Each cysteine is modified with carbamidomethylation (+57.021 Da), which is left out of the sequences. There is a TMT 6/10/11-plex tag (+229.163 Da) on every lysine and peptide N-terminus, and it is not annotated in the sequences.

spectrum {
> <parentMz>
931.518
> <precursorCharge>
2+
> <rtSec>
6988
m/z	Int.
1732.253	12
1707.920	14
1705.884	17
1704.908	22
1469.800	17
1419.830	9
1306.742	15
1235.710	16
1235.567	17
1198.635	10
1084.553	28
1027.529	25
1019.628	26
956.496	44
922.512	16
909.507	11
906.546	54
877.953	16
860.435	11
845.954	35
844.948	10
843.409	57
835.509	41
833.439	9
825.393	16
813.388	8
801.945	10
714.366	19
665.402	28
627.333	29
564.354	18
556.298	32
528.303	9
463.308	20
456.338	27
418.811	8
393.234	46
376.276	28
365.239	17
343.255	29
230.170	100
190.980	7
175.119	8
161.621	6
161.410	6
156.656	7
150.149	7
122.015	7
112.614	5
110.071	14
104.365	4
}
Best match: YYASEIAGLTTSK (prob. 99%)
Elemental formula: C79[13C]8H138N16[15N]2O26
Calculated monoisotopic mass: 1861.0239 Da
Share of listed intensity explained: 67%
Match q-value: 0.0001
Source protein: Short/branched chain specific acyl-CoA dehydrogenase, mitochondrial (ACADSB, A0ABI7X857)
Residues: 408-420
Organism: Felis catus
Order not shown by the fragments: none
Fragment assignments: 230.170 (intact tag); 843.409 (b(5)); 906.546 (y(7)); 393.234 (b(1)); 956.496 (b(6)); 835.509 (y(6)); 556.298 (b(2)); 627.333 (b(3)); 665.402 (y(4)); 376.276 (y(1)); 1084.553 (b(8)); 1019.628 (y(8)); 1027.529 (b(7)); 463.308 (y(2)); 714.366 (b(4)); 564.354 (y(3)); 1469.800 (y(12)); 365.239 (a(1)); 1235.710 (y(10)); 825.393 (b(5)-18); 922.512 (parent-18(2+)); 1306.742 (y(11)); 528.303 (a(2))

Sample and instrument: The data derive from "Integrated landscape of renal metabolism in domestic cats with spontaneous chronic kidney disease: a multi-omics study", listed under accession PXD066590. Species sampled: Felis catus. Recorded for this sample: material: kidney medulla. Digestion: trypsin. The measurements were made on Orbitrap Fusion Lumos.